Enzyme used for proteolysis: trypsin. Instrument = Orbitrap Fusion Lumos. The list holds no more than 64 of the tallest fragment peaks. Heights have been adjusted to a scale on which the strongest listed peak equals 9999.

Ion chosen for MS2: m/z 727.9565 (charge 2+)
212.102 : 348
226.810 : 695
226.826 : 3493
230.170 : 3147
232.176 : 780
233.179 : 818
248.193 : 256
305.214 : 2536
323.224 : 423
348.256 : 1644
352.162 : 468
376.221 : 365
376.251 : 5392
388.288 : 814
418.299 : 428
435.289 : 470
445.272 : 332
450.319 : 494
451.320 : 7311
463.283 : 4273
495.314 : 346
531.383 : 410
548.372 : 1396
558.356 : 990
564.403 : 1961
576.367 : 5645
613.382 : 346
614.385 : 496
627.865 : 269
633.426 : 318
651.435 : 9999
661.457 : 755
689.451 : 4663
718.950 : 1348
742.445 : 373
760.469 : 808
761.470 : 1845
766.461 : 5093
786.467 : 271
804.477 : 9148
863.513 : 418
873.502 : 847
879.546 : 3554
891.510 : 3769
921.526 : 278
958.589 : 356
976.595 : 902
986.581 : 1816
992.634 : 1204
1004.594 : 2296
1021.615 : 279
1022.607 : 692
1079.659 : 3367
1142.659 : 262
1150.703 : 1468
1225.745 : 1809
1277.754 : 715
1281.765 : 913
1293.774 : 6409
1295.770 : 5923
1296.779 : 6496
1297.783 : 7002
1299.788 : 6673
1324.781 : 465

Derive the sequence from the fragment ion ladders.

The precursor, m/z 727.9565 with charge state 2+, has neutral mass 1453.898 Da.

The y ions, taken from the C-terminus, build up from water plus a proton (19.018):
y1 451.320: +432.302 = K(+304.21)
y2 564.403: +113.083 = L/I
y3 651.435: +87.032 = S
y4 766.461: +115.026 = D
y5 879.546: +113.085 = L/I
y6 992.634: +113.088 = L/I
y7 1079.659: +87.025 = S
The last y ion falls 375.25 short of MH+, which corresponds to A with the terminal +304.21

b series, N-terminal residue first, counted from a proton (1.007):
b1 376.251: +375.244 = A with the terminal +304.21
b2 463.283: +87.032 = S
b3 576.367: +113.084 = L/I
b4 689.451: +113.084 = L/I
b5 804.477: +115.026 = D
b6 891.510: +87.033 = S
b7 1004.594: +113.084 = L/I
Last b ion to whole peptide (MH+, less water): 432.30 = K(+304.21)

Matched peptide: [+304.2071]-ASLIDSLK[+304.2071]. Calculated mass: 1453.900 Da. The ladders do not distinguish L from I.

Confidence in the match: 0.99
Matched peaks:
* 305.214 = intact tag
* 348.256 = a1
* 376.251 = b1
* 435.289 = a2
* 445.272 = b2-H2O
* 451.320 = y1
* 463.283 = b2
* 548.372 = a3
* 558.356 = b3-H2O
* 564.403 = y2
* 576.367 = b3
* 633.426 = y3-H2O
* 651.435 = y3
* 661.457 = a4
* 689.451 = b4
* 718.950 = parent-H2O²⁺
* 766.461 = y4
* 786.467 = b5-H2O
* 804.477 = b5
* 863.513 = a6
* 873.502 = b6-H2O
* 879.546 = y5
* 891.510 = b6
* 976.595 = a7
* 986.581 = b7-H2O
* 992.634 = y6
* 1004.594 = b7
* 1079.659 = y7